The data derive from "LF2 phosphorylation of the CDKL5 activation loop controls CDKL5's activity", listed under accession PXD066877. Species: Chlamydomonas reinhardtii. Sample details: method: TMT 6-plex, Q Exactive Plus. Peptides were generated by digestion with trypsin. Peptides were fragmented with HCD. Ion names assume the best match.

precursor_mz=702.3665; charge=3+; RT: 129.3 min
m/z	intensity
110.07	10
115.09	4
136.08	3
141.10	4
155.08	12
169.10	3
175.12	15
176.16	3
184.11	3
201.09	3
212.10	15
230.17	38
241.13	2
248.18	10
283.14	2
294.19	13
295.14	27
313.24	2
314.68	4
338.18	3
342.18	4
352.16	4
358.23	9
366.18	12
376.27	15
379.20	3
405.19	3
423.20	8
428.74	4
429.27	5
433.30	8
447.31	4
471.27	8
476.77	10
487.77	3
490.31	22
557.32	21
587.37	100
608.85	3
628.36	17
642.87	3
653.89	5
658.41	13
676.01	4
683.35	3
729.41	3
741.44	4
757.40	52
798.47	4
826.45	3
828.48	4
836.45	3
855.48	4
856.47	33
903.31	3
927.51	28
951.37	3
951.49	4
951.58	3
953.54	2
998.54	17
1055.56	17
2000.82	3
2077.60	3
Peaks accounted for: y1 +K(tmt) at 376.27, y2 +G at 433.30, y3 +G at 490.31, y4 +P at 587.37, y4^2+ at 294.19, y5 +A at 658.41, b1 +(tmt)-Q at 358.23, b2 +A at 429.27, b3 +Q at 557.32, b4 +A at 628.36, b5 +E at 757.40, b6 +V at 856.47, b7 +A at 927.51, b8 +A at 998.54, b9 +G at 1055.56, y6-H3PO4 at 741.44, y7-H3PO4 at 798.47, y8-H3PO4 at 855.48, y9-H3PO4^2+ at 476.77, a5 at 729.41, a6 at 828.48, internal AP-CO at 141.10, internal GP at 155.08, internal AP at 169.10, internal AE at 201.09, internal GPG at 212.10, internal AGPG at 283.14, cleaved tag at 230.17
Best match: (tmt)-QAQAEVAAGPGGT(ph)APGGK(tmt), very high
Monoisotopic mass: 2104.0720 Da
Mass error: +2.7 ppm
Backbone bonds with an ion: 14 of 17
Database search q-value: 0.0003
Source protein: adenylate kinase (CHLRE_06g249900v5, A8HYW3)
Organism: Chlamydomonas reinhardtii
Measured neutral mass: 2104.078 Da
Order not fixed by the main ion series: P10-T13